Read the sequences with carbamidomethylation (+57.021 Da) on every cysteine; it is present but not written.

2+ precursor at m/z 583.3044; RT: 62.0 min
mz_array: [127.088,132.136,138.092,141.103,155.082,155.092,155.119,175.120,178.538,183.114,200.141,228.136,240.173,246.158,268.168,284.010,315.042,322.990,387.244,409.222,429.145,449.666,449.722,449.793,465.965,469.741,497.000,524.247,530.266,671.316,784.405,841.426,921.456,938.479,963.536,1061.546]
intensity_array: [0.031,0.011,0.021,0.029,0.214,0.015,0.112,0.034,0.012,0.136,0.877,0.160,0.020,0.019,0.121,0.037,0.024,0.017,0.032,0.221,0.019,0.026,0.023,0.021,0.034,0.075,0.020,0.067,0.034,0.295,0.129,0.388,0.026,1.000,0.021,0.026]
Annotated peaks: int PG-CO = 127.088 | int PG = 155.082 | y1 = 175.120 | a2 = 200.141 | b2 = 228.136 | y2 = 246.158 | int LPG = 268.168 | y3 = 409.222 | y8²⁺ = 469.741 | y4 = 524.247 | int PGLFD = 530.266 | y5 = 671.316 | y6 = 784.405 | y7 = 841.426 | y8-NH3 = 921.456 | y8 = 938.479
What it could be:
- NLPGLFDYAR | confident, 99%
Formula: C54H80N14O15
Theoretical neutral mass: 1164.5928 Da
Precursor mass error: +1.3 ppm
Explained intensity: 85%
Observed mass: 1164.594 Da
Stretches of unproven order: N1-L2

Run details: The sample derives from Homo sapiens. The technique used to fragment the peptides was HCD.